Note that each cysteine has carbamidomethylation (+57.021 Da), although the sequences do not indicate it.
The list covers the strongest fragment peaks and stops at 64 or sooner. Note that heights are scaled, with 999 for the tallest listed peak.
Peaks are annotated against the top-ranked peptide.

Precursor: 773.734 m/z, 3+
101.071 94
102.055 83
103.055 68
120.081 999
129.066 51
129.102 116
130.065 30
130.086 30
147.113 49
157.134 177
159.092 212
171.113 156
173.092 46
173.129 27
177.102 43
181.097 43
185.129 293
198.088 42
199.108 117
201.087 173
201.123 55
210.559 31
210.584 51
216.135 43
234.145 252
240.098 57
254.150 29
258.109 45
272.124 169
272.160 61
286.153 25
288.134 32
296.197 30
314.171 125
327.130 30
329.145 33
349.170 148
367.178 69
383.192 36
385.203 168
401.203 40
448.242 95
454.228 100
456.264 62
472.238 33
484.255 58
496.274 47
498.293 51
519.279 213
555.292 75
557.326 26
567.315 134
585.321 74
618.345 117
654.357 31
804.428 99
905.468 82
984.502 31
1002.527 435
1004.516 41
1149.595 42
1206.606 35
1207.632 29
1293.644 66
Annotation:
147.113	y1 +K
234.145	y2 +S
349.170	y3 +D
448.242	y4 +V
519.279	y5 +A
618.345	y6 +V
804.428	y7 +W
905.468	y8 +T
1002.527	y9 +P
1149.595	y10 +F
1206.606	y11 +G
1293.644	y12 +S
185.129	b2 +IA
314.171	b3 +E
385.203	b4 +A
498.293	b5 +L
585.321	b6 +S
129.102	y1-H2O
130.086	y1-NH3
216.135	y2-H2O
984.502	y9-H2O
567.315	b6-H2O
157.134	a2
557.326	a6
171.113	int VA
173.092	int AE-CO
173.129	int LS-CO
181.097	int PT-H2O
199.108	int PT
201.087	int AE
201.123	int LS
240.098	int EQ-H2O
254.150	int ALS-H2O
258.109	int EQ
272.124	int AEA
272.160	int ALS
286.153	int WV
288.134	int TW
329.145	int AEQ
401.203	int EALS
456.264	int WVAV
484.255	int PTWV
555.292	int PTWVA
654.357	int PTWVAV
101.071	imm(Q)
102.055	imm(E)
120.081	imm(F)
159.092	imm(W)
Assignment: IAEALSLAEQSGFPTWVAVDSK
Probability: 0.99
Alternative assignments: -
Modified residues: none
Molecular formula: C105H163N25O34
Bond coverage: 17 of 21
Taxon: Cupriavidus necator
Stretches of unproven order: I1-A2, L7-Q10

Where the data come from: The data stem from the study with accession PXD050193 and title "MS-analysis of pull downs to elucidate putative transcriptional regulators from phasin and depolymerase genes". The sample was obtained from Cupriavidus necator H16. The sample: strain: Re2058/pCB113 (derived from H16); material: promoter pull-down eluate from crude protein extract; medium: mineral salts medium with canola oil and urea; treatment: promoter DNA pull-down. The protease here was trypsin. Analysis was carried out on Q Exactive HF. The peak lists were processed by MaxQuant, which moves fragments of known charge to their 1+ m/z.